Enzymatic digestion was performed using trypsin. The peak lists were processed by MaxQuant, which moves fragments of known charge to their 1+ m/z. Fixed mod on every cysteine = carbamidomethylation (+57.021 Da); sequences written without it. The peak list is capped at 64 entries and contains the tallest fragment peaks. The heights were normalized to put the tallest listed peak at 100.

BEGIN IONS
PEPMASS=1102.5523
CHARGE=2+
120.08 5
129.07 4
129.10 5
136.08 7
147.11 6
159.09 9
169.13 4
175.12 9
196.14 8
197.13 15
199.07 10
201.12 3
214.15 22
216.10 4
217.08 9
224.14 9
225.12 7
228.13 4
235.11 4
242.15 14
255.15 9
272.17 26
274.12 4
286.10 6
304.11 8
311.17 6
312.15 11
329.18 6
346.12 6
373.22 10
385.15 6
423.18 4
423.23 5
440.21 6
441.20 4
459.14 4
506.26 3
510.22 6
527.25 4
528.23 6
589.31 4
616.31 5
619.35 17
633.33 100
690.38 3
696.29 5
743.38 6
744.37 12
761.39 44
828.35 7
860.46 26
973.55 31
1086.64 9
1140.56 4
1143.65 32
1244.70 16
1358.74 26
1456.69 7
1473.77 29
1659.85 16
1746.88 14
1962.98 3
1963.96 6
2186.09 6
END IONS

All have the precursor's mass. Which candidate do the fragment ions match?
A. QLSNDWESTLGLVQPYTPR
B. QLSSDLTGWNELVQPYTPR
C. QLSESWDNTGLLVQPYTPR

C: QLSESWDNTGLLVQPYTPR.

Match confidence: secure
Fragment assignments: {"imm Y": 136.08, "imm W": 159.09, "y(1)+": 175.12, "internal SE-H2O": 199.07, "internal LS": 201.12, "a(2)+": 214.15, "internal NT": 216.10, "internal SE": 217.08, "b(2)-H2O+": 224.14, "b(2)-NH3+": 225.12, "internal VQ": 228.13, "b(2)+": 242.15, "y(2)-NH3+": 255.15, "y(2)+": 272.17, "internal SW": 274.12, "internal SES-H2O": 286.10, "internal SES": 304.11, "b(3)-H2O+": 311.17, "b(3)-NH3+": 312.15, "b(3)+": 329.18, "y(3)+": 373.22, "b(4)-H2O+": 440.21, "b(4)-NH3+": 441.20, "b(5)-H2O+": 527.25, "b(5)-NH3+": 528.23, "y(5)-NH3+": 616.31, "y(5)+": 633.33, "y(6)-H2O+": 743.38, "y(6)-NH3+": 744.37, "y(6)+": 761.39, "b(7)-H2O+": 828.35, "y(7)+": 860.46, "y(8)+": 973.55, "y(9)+": 1086.64, "y(10)+": 1143.65, "y(11)+": 1244.70, "y(12)+": 1358.74, "y(13)+": 1473.77, "y(14)+": 1659.85, "y(15)+": 1746.88}